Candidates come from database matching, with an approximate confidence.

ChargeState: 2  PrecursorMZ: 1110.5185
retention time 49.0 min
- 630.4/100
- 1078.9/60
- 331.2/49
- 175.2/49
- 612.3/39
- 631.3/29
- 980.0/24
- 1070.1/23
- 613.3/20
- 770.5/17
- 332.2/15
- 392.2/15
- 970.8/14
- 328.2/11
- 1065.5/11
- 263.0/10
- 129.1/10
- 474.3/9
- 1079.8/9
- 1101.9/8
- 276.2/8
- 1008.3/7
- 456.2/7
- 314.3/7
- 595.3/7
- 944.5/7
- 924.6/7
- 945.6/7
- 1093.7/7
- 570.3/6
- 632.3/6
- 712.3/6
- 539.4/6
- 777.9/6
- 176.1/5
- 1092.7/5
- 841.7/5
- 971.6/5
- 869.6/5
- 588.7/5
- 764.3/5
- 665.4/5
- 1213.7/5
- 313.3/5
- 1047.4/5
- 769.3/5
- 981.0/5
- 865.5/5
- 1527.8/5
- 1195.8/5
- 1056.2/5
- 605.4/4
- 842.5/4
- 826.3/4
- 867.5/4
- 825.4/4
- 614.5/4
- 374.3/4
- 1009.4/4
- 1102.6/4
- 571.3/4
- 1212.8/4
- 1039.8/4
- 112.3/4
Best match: M[Oxidation]DEFKPEDELKPDPSDRR
Estimated probability: 0.99
Mass error: +2.7 ppm
Explained intensity: 52%
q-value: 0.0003
Order not fixed by the main ion series: M1-D2, K5-P6, E7-D8, E9-D13, P14-D16
Annotation:
175.2,y1
263.0,b2
313.3,y2-H2O
314.3,y2-NH3
331.2,y2
374.3,b3-H2O
392.2,b3
539.4,b4
612.3,y5-H2O
613.3,y5-H2O isotope
630.4,y5
631.3,y5 isotope
764.3,b6
825.4,y7-NH3
841.7,y14++
865.5,a7
970.8,y8 or y16-H2O++
1008.3,b8
1009.4,b8 isotope
1065.5,y9-H2O
1212.8,y10

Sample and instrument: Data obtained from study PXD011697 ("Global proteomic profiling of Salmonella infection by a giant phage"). Sample: Salmonella phage SPN3US. The sample: material: cells; medium: M9CA medium with glucose. Peptides were generated by digestion with trypsin. The measurements were made on Orbitrap Fusion Lumos. Expect fragment mass errors of up to 0.5 m/z.